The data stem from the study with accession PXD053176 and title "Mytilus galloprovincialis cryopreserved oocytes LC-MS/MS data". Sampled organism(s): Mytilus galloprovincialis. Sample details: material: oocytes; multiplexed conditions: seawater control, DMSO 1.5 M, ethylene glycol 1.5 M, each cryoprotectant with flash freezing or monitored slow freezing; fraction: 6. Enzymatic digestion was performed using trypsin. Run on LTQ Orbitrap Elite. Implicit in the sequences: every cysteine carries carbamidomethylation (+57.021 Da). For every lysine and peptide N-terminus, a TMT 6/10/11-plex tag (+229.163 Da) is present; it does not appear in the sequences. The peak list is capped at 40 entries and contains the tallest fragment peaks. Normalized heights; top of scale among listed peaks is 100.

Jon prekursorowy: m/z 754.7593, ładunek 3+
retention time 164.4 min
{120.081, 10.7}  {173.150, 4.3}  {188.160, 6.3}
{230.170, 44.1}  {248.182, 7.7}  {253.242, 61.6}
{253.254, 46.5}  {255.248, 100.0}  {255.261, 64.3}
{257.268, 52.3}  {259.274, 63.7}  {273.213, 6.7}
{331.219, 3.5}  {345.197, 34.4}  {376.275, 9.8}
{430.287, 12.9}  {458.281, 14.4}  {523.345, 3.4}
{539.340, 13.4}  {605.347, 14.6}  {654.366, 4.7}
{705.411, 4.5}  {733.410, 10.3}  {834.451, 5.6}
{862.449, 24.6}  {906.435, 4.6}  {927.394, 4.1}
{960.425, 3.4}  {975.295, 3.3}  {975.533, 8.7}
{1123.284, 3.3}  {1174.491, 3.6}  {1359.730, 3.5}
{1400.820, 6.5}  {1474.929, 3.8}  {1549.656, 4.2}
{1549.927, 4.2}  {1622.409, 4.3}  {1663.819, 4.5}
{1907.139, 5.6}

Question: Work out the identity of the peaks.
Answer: 376.275 (y1 +K), 539.340 (y2 +Y), 654.366 (y3 +D), 1400.820 (y7), 345.197 (b1 +D), 458.281 (b2 +I), 605.347 (b3 +F), 733.410 (b4 +Q), 862.449 (b5 +E), 975.533 (b6 +I), 430.287 (a2), 705.411 (a4), 834.451 (a5), 120.081 (imm F), 230.170 (cleaved tag)

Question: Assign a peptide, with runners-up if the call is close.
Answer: DIFQEIFEKDYK
How sure: 0.99

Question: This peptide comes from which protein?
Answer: Isocitrate dehydrogenase [NADP] (I1VYX6), residues 262 to 273; it is shared, with other genes numbering 3.

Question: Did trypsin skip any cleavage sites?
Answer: missed=1; after K9.